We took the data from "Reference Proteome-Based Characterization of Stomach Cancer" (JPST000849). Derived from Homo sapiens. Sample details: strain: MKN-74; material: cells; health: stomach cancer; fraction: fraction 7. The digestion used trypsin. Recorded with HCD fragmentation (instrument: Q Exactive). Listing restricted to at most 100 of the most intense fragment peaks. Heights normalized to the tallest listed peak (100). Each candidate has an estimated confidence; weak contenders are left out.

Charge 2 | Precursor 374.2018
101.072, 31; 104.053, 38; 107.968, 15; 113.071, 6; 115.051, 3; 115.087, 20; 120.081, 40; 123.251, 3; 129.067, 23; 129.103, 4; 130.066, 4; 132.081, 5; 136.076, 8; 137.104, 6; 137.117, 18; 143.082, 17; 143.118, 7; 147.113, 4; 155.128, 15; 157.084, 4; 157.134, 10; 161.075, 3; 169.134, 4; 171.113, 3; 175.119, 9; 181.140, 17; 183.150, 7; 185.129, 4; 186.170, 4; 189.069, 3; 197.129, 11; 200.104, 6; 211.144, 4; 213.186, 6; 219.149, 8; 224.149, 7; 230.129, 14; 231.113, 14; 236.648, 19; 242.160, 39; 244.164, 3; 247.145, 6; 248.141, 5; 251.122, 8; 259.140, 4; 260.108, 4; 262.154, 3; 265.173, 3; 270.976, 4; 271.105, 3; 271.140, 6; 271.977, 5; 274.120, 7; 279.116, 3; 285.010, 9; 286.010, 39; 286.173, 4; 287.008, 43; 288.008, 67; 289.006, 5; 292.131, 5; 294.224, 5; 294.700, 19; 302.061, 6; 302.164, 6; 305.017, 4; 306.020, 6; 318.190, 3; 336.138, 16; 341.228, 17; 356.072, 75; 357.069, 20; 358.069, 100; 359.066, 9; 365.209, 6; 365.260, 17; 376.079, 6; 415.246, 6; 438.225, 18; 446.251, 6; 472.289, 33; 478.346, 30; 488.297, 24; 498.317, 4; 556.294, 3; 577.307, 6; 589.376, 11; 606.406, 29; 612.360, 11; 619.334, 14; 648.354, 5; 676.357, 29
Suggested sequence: AGMFVSK[Label:13C(6)15N(2)] (prob. 0.99)
Formula: C27[13C]6H54N6[15N]2O9S
Precursor error: +1.9 ppm
Explained intensity: 25%
Backbone bonds with an ion: 6 of 6
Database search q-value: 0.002
Taxon: Homo sapiens
Precursor neutral mass: 746.389 Da
Matched peaks:
a2: 101.072
Imm-M: 104.053
Imm-F: 120.081
b2: 129.067
y1-H2O: 137.117
y1: 155.128
y2-H2O: 224.149
y2: 242.160
b3: 260.108
internal GMF: 336.138
y3: 341.228
y4: 488.297
y5: 619.334
y6: 676.357